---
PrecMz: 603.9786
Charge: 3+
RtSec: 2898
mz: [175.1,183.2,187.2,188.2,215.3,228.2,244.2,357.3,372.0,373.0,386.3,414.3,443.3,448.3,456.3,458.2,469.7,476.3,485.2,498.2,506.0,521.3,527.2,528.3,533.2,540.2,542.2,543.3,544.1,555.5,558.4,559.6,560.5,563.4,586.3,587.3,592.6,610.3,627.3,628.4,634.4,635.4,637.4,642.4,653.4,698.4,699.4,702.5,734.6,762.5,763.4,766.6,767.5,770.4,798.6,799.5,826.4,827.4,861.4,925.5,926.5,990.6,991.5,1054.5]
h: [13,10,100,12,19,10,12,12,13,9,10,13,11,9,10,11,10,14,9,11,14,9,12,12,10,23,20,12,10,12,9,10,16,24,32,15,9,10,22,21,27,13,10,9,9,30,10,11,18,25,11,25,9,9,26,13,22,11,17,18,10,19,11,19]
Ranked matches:
#1 TLKDAVKEVQASMM[+15.9949]SR (55%)
#2 TLKDAVKEVQASM[+15.9949]MSR (45%)
The site of the modification is ambiguous.
Protein: Cytoskeleton-associated protein 4 (Ckap4, Q8BMK4)
Location: 268-283
Observed mass: 1808.914 Da
Peak identities (first sequence):
175.1	y(1)
187.2	a(2)
215.3	b(2)
244.2	y(2)-H2O
443.3	b(8)^2+
458.2	b(4)
592.6	b(11)^2+
610.3	y(5)-NH3
627.3	y(5)
698.4	y(6)
699.4	y(6) iso1
734.6	y(13)^2+
798.6	y(14)^2+
826.4	y(7)
827.4	y(7) iso1
925.5	y(8)
926.5	y(8) iso1
1054.5	y(9)

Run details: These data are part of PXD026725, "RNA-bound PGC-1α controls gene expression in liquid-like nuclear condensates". Species sampled: Mus musculus. The digest was prepared with trypsin. Fragment tolerance: 0.5 m/z.